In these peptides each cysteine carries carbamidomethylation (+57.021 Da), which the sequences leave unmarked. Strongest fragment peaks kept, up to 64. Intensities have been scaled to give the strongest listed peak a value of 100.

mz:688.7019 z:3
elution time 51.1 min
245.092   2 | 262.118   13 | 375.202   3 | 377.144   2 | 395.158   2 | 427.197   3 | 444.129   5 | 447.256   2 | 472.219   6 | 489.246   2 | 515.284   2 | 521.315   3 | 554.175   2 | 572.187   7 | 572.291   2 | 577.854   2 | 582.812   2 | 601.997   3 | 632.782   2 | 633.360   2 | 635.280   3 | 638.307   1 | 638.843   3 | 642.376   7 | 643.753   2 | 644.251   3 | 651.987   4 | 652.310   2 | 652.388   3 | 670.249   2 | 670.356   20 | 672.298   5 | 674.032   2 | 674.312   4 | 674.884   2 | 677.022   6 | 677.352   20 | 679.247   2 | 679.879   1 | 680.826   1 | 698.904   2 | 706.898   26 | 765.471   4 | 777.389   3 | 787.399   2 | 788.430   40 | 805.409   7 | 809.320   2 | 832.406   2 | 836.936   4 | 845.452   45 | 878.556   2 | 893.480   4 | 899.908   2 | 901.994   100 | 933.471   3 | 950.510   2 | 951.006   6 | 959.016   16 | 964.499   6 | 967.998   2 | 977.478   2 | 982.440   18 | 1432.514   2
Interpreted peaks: 652.388: y5 | 765.471: y6 +L | 878.556: y7 +I | 521.315: y8^2+ +Y | 577.854: y9^2+ +I | 642.376: y10^2+ +E | 706.898: y11^2+ +E | 788.430: y12^2+ +Y | 845.452: y13^2+ +N | 901.994: y14^2+ +L | 959.016: y15^2+ +N | 262.118: b2 +FN | 375.202: b3 +L | 489.246: b4 +N | 652.310: b5 +Y | 832.406: b13^2+ | 836.936: y13-NH3^2+ | 893.480: y14-NH3^2+ | 950.510: y15-NH3^2+ | 245.092: b2-NH3 | 472.219: b4-NH3 | 635.280: b5-NH3
Assignment: FNLNYEEIYILNHILR
Confidence: confident, 99%
Competing matches: n/a
Mods: none
Calculated monoisotopic mass: 2063.0840 Da
Precursor error: -0.1 ppm
Bonds covered: 12 of 15
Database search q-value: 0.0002
Taxon: Staphylococcus aureus
Neutral mass: 2063.084 Da
Residues whose order the peaks leave open: N12-H13, I14-R16

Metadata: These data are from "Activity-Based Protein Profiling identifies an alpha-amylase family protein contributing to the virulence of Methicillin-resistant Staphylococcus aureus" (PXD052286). The sample under study is from Staphylococcus aureus. Experimental condition: strain: USA300 JE2; material: cells; medium: tryptic soy agar with 100 mM MgCl2; time: 24 h growth; extract: streptavidin enrichment of probe-labelled proteins. The digest was prepared with trypsin. MS/MS on LTQ Orbitrap, fragmentation by CID.